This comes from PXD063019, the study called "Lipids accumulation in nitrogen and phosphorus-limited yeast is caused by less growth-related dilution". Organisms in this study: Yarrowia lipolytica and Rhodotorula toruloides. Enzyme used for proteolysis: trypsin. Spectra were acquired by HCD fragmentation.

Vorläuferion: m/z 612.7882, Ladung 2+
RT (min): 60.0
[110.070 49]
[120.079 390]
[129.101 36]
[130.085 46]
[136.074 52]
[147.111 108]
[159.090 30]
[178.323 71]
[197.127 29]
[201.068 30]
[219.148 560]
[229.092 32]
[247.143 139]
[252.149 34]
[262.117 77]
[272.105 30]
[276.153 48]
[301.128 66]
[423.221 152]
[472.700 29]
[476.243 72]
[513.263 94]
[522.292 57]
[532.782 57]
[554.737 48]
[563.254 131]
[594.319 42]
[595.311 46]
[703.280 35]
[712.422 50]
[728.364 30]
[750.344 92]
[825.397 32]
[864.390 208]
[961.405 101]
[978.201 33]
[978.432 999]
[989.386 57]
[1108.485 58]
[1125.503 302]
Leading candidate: VFNNC[Nethylmaleimide]VFEK
How sure: firm
Modified residues: N-ethylmaleimide on C5
Molecular formula: C56H81N13O16S
Matched intensity: 80%
Bonds covered: 8 of 8
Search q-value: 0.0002
Interpreted peaks:
| m/z | ion |
|---|---|
| 147.11 | y1 |
| 276.15 | y2 |
| 423.22 | y3 |
| 522.29 | y4 |
| 750.34 | y5 |
| 864.39 | y6 |
| 978.43 | y7 |
| 1125.50 | y8 |
| 563.25 | y8++ |
| 247.14 | b2 |
| 703.28 | b5 |
| 129.10 | y1-H2O |
| 130.09 | y1-NH3 |
| 961.41 | y7-NH3 |
| 1108.49 | y8-NH3 |
| 554.74 | y8-NH3++ |
| 219.15 | a2 |
| 229.09 | internal NN |
| 262.12 | internal FN |
| 120.08 | imm(F) |